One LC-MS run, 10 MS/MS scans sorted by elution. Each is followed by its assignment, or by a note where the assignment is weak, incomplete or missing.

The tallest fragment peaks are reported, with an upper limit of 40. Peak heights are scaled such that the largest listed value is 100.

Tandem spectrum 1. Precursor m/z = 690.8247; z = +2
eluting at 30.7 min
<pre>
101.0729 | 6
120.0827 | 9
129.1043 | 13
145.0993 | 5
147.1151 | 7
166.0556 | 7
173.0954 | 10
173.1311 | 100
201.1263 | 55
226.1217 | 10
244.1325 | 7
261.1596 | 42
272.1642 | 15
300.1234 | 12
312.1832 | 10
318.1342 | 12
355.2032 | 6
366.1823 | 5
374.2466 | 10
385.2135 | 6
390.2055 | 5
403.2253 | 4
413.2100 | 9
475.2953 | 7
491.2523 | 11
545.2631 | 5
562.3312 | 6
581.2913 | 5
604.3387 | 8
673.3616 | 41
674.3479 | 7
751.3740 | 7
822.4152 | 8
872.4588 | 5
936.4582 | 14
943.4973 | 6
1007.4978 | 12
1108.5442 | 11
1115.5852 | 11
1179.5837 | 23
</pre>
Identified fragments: none made
Assignment: unknown
Neutral mass: 1379.635 Da

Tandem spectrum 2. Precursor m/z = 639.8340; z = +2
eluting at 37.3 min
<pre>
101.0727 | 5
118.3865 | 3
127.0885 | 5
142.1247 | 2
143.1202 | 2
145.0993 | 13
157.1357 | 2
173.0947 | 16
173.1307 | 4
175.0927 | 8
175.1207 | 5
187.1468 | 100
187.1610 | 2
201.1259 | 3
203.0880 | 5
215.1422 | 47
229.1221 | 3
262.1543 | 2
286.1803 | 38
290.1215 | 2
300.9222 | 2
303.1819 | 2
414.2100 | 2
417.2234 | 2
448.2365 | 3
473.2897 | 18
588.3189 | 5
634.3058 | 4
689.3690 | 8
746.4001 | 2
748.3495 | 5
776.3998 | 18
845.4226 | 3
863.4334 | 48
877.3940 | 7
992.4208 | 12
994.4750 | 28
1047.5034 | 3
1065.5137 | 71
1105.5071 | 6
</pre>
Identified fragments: none made
Assignment: unknown
Neutral mass: 1277.653 Da

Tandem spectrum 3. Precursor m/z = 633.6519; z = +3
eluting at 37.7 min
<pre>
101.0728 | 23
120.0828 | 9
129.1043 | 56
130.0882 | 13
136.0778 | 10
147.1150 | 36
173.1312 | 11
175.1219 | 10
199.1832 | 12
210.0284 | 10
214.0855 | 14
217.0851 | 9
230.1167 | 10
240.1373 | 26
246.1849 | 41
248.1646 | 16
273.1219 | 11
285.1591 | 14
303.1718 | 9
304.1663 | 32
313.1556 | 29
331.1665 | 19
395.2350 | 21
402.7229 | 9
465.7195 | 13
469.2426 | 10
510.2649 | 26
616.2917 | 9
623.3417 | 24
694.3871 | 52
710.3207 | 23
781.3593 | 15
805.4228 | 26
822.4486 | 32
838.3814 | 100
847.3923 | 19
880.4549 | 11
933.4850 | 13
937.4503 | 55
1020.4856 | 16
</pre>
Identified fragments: {"147.1150": "y1", "248.1646": "y2", "395.2350": "y3", "510.2649": "y4", "694.3871": "y6", "822.4486": "y7", "847.3923": "b9", "129.1043": "y1-H2O", "130.0882": "y1-NH3", "303.1718": "y5-H2O^2+", "805.4228": "y7-NH3", "402.7229": "y7-H2O^2+", "933.4850": "y8-NH3", "240.1373": "b2-H2O", "469.2426": "b5-H2O", "465.7195": "b10-H2O^2+", "230.1167": "int. ASA", "101.0728": "Q immonium", "120.0828": "F immonium"}
Assignment: EKASASGTDTQQALDFTK isolated at M+1, probability 90%
Theoretical neutral mass: 1896.9065 Da
Neutral mass: 1897.934 Da (M+1 peak)
Residues whose order the peaks leave open: E1-D9, T10-Q11, A13-L14

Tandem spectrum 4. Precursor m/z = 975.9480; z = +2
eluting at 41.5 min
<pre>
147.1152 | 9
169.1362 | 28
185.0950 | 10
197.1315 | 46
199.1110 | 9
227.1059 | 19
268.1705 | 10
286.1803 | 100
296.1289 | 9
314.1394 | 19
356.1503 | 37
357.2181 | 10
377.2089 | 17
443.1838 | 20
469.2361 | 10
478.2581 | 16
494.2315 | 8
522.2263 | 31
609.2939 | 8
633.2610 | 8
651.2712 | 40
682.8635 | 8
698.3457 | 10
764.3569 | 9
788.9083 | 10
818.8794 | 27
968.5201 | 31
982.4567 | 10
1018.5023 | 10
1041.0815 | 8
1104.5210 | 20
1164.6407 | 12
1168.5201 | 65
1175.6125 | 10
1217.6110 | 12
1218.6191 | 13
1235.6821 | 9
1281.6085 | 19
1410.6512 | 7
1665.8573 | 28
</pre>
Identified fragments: {"147.1152": "y1", "377.2089": "y3", "478.2581": "y4", "982.4567": "y8", "1168.5201": "y10", "1281.6085": "y11", "1410.6512": "y12", "818.8794": "y14^2+", "227.1059": "b2", "314.1394": "b3", "1104.5210": "y10-CH4SO", "1217.6110": "y11-CH4SO", "296.1289": "b3-H2O", "522.2263": "b5-H2O", "651.2712": "b6-H2O", "764.3569": "b7-H2O", "199.1110": "a2", "356.1503": "int. PEE", "443.1838": "int. SPEE", "469.2361": "int. PEEI", "1218.6191": "y11-CH4SO iso1"}
Assignment: EPSPEEIGEEM[Oxidation]DLTTEK isolated at M+1, probability 99%
Theoretical neutral mass: 1948.8459 Da
Neutral mass: 1949.881 Da (M+1 peak)
Residues whose order the peaks leave open: E1-P2, P4-E5, G8-E9, E10-L13, T15-E16

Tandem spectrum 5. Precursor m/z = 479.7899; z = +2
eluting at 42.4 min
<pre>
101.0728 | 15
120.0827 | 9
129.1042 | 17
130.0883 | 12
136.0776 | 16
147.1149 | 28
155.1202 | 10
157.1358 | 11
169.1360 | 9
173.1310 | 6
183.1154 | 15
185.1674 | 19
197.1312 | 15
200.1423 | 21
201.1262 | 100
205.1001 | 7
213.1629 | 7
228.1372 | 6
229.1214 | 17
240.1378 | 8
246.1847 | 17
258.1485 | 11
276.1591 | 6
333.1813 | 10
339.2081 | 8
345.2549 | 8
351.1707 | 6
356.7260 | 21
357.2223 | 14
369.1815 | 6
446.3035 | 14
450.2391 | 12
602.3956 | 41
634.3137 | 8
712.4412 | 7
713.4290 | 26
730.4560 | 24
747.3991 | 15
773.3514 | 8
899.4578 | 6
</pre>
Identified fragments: {"147.1149": "y1", "246.1847": "y2", "345.2549": "y3", "446.3035": "y4", "602.3956": "y6", "730.4560": "y7", "229.1214": "b2", "129.1042": "y1-H2O", "130.0883": "y1-NH3", "712.4412": "y7-H2O", "713.4290": "y7-NH3", "356.7260": "y7-H2O^2+", "357.2223": "y7-NH3^2+", "201.1262": "a2", "240.1378": "int. GVT-H2O", "258.1485": "int. GVT", "101.0728": "Q immonium"}
Assignment: N[Deamidated]LQGVTVVK, probability 95%
Theoretical neutral mass: 957.5495 Da
Neutral mass: 957.565 Da
Residues whose order the peaks leave open: N1-L2, G4-V5

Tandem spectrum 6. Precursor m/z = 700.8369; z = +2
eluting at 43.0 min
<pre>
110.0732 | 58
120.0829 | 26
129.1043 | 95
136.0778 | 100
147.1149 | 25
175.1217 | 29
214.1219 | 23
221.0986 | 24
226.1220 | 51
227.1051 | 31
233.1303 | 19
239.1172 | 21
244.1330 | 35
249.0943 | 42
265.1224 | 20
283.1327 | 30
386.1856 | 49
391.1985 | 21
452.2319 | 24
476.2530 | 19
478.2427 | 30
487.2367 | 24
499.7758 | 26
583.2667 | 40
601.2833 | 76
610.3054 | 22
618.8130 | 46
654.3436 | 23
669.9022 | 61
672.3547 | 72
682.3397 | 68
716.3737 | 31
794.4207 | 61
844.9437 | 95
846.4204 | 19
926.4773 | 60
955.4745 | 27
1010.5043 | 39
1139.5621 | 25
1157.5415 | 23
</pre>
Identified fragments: {"283.1327": "y2", "583.2667": "y4", "1157.5415": "y9", "244.1330": "b2", "391.1985": "b3", "955.4745": "b8", "478.2427": "b8^2+", "610.3054": "b10^2+", "265.1224": "y2-H2O", "226.1220": "b2-H2O", "227.1051": "b2-NH3", "487.2367": "b4-H2O", "110.0732": "H immonium", "120.0829": "F immonium", "136.0778": "Y immonium"}
Assignment: DKFNVVDHYTY, probability 65%
Neutral mass: 1399.659 Da

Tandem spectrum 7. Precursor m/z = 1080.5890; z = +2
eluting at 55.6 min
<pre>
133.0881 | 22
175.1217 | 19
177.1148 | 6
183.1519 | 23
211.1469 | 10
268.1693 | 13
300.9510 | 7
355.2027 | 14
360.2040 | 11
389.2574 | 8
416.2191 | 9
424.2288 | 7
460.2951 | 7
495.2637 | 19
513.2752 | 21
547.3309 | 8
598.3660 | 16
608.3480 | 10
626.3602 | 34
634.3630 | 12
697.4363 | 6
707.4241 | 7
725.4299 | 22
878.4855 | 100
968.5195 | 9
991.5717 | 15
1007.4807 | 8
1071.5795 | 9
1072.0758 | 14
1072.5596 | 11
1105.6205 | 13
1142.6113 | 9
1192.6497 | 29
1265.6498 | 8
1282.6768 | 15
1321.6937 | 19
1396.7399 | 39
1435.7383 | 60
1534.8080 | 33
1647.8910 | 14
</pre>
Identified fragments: {"175.1217": "y1", "389.2574": "y3", "460.2951": "y4", "547.3309": "y5", "634.3630": "y6", "878.4855": "y8", "991.5717": "y9", "1105.6205": "y10", "1192.6497": "y11", "1321.6937": "y12", "1435.7383": "y13", "1534.8080": "y14", "1647.8910": "y15", "211.1469": "b2", "268.1693": "b3", "355.2027": "b4", "513.2752": "b6", "626.3602": "b7", "725.4299": "b8", "968.5195": "b10", "1282.6768": "b13", "424.2288": "b5-H2O", "495.2637": "b6-H2O", "608.3480": "b7-H2O", "707.4241": "b8-H2O", "1265.6498": "b13-NH3", "183.1519": "a2", "598.3660": "a7", "697.4363": "a8", "1071.5795": "prec-H2O^2+", "1072.0758": "prec-NH3^2+"}
Assignment: PIGSSALVNESNLPFSSATIR, probability 99%
Theoretical neutral mass: 2159.1222 Da
Neutral mass: 2159.163 Da
Residues whose order the peaks leave open: P1-I2, S5-A6, P14-F15, T19-I20

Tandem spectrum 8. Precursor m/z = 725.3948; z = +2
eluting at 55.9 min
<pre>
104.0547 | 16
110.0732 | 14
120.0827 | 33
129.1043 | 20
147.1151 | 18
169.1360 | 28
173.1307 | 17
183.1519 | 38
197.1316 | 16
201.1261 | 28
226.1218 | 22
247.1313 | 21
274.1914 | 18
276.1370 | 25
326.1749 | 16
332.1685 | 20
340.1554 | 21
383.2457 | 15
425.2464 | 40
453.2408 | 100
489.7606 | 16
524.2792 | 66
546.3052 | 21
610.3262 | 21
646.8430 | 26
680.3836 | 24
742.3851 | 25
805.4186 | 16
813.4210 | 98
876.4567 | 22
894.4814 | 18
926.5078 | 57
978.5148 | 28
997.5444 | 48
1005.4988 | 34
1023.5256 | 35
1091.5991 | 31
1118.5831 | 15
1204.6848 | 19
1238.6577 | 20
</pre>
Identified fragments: {"147.1151": "y1", "383.2457": "y3", "742.3851": "y6", "813.4210": "y7", "926.5078": "y8", "997.5444": "y9", "340.1554": "b3", "453.2408": "b4", "524.2792": "b5", "129.1043": "y1-H2O", "425.2464": "a4", "110.0732": "H immonium"}
Assignment: [Glu->pyro-Glu]-EDLLAIAETEHVK, probability 75%
Neutral mass: 1448.775 Da

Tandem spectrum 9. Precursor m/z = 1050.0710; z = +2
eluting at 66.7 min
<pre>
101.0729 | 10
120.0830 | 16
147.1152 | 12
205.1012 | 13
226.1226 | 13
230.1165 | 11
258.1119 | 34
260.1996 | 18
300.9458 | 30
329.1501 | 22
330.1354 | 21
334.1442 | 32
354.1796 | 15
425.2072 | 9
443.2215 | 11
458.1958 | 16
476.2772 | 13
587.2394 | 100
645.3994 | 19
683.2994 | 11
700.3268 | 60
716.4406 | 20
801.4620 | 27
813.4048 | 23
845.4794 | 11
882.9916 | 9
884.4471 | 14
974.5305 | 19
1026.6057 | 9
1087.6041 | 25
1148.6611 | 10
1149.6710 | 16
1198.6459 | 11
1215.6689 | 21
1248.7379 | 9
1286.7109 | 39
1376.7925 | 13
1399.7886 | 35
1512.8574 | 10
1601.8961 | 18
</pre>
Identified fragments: {"147.1152": "y1", "260.1996": "y2", "645.3994": "y7", "716.4406": "y8", "845.4794": "y9", "974.5305": "y10", "1087.6041": "y11", "1215.6689": "y12", "1286.7109": "y13", "1399.7886": "y14", "1512.8574": "y15", "258.1119": "b2", "329.1501": "b3", "458.1958": "b4", "587.2394": "b5", "700.3268": "b6", "813.4048": "b7", "884.4471": "b8", "1198.6459": "y12-NH3", "101.0729": "a1", "230.1165": "a2", "330.1354": "int. EAE", "443.2215": "int. AEEI"}
Assignment: [Carbamidomethyl]-AEAEEILAQLEEAGASAVIK, probability 40%
Neutral mass: 2098.127 Da

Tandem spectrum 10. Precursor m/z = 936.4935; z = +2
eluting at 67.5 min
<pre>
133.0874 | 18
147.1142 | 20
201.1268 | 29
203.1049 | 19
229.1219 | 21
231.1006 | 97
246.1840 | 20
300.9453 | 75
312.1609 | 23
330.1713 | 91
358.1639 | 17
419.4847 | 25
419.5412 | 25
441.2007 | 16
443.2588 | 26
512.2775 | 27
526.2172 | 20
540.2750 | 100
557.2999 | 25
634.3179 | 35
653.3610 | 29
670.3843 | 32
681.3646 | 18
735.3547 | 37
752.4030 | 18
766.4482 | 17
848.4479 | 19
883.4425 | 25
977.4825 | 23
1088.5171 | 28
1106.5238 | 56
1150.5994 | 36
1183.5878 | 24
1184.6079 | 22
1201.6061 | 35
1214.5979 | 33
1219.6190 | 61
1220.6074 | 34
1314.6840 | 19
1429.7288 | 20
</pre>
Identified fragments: {"147.1142": "y1", "246.1840": "y2", "634.3179": "y6", "735.3547": "y7", "848.4479": "y8", "977.4825": "y9", "1106.5238": "y10", "1219.6190": "y11", "1429.7288": "y13", "231.1006": "b2", "330.1713": "b3", "443.2588": "b4", "540.2750": "b5", "653.3610": "b6", "766.4482": "b7", "1088.5171": "y10-H2O", "1201.6061": "y11-H2O", "1314.6840": "y12-H2O", "312.1609": "b3-H2O", "203.1049": "a2", "512.2775": "a5", "201.1268": "int. EV-CO", "229.1219": "int. EV"}
Assignment: TEVLN[Ammonia-loss]ILEELTGSDEVK, probability 65%
Neutral mass: 1870.972 Da

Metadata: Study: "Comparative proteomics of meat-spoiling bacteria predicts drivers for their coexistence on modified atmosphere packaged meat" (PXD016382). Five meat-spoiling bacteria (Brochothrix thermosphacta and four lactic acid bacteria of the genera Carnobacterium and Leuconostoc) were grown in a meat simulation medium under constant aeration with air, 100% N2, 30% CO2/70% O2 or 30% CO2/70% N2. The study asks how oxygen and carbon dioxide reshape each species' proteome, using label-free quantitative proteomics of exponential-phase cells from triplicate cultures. Recorded for this sample: material: bacterial cells; medium: meat simulation medium; time: exponential growth phase. The enzyme used for digestion was trypsin. Acquisition details: instrument Q Exactive HF-X, fragmentation HCD.